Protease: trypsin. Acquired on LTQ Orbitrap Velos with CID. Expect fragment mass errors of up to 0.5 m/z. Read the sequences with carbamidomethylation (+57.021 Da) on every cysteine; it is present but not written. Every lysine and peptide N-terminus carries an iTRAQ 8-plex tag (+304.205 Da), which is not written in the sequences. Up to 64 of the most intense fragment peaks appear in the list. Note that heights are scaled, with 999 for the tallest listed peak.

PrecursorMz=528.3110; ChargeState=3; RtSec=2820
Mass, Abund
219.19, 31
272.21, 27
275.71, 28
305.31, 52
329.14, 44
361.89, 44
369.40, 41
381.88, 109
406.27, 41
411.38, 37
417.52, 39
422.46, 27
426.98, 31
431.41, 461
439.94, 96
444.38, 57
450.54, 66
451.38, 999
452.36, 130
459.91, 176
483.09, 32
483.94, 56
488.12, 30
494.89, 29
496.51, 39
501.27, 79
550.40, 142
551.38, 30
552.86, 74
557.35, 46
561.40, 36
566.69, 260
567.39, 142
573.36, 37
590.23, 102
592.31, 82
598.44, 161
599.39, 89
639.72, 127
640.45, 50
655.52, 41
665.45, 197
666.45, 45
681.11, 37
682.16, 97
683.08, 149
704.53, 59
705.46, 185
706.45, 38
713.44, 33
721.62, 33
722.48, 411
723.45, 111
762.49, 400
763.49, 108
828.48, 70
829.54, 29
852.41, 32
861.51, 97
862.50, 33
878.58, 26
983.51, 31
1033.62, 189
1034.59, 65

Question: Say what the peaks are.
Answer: y(1) (451.38), b(6)^2+ (431.41), y(4) (722.48), b(5) (762.49), b(9)^2+ (566.69), y(3) (665.45), b(8) (1033.62), b(4) (705.46), b(7)^2+ (459.91), y(2) (550.40), y(1) M+1 (452.36), y(4) M+1 (723.45), b(5)^2+ (381.88), b(5) M+1 (763.49), b(6) (861.51), y(6)^2+ (439.94), b(3) (592.31), b(8) M+1 (1034.59), y(4)-18 (704.53), y(3) M+1 (666.45), y(7)^2+ (496.51), b(4) M+1 (706.45), y(5)^2+ (411.38), b(6) M+1 (862.50), y(2) M+1 (551.38), y(2)^2+ (275.71), y(6) (878.58)

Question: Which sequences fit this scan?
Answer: SEALGVGDVK, probability 99%

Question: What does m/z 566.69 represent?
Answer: The peak at m/z 566.69 belongs to b(9)^2+, i.e. the first 9 residues (SEALGVGDV), charge 2+.

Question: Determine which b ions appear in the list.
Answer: b3, b4, b5, b6, b7, b8 and b9.

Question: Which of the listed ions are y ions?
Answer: y1, y2, y3, y4, y5, y6 and y7.